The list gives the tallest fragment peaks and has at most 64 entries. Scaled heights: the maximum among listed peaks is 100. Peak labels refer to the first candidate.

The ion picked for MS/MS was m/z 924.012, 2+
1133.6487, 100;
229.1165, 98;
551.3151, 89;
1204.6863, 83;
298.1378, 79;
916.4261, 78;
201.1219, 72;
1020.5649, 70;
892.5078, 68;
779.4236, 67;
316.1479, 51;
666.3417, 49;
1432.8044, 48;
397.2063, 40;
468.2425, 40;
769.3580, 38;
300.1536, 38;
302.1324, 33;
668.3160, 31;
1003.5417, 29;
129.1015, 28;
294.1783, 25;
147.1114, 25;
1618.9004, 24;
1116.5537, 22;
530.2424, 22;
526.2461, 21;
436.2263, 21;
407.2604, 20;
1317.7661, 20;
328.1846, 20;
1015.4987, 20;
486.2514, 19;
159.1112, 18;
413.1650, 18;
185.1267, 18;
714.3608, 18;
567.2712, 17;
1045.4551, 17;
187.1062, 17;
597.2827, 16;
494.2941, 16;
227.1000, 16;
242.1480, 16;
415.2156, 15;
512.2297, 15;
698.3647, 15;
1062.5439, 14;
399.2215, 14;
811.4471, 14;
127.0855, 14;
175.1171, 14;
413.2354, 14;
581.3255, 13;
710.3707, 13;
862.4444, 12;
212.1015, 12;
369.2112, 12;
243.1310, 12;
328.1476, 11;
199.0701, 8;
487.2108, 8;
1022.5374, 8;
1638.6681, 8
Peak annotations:
129.1015 y1-H2O
147.1114 y1
159.1112 internal SV-CO
185.1267 internal LA
187.1062 internal SV
201.1219 a2
229.1165 b2
242.1480 internal LQ
294.1783 y2
298.1378 b3-H2O
300.1536 internal DLA
302.1324 internal SVD
316.1479 b3
328.1846 internal VDL
397.2063 b4-H2O
399.2215 internal VDLA
407.2604 y3
413.2354 internal DLAL
415.2156 b4
494.2941 y4
512.2297 b5-H2O
530.2424 b5
551.3151 y5
666.3417 y6
714.3608 b7
779.4236 y7
892.5078 y8
1003.5417 y9-NH3
1020.5649 y9
1133.6487 y10
1204.6863 y11
1317.7661 y12
1432.8044 y13
1618.9004 y15
Rank 1: VESVDLALQILDGSLFK
Match confidence: 0.99
Other candidates: none
Share of listed intensity explained: 71%
Protein: 17S U2 SnRNP complex component HTATSF1 (TRIADDRAFT_63946, B3RY41)

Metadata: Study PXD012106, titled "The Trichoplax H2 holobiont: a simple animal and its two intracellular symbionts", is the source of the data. The origin of the sample is Trichoplax sp. H2. Conditions of this sample: material: whole animals. Peptides were generated by digestion with trypsin. Peptides were fragmented with HCD and the spectra were recorded on Q Exactive.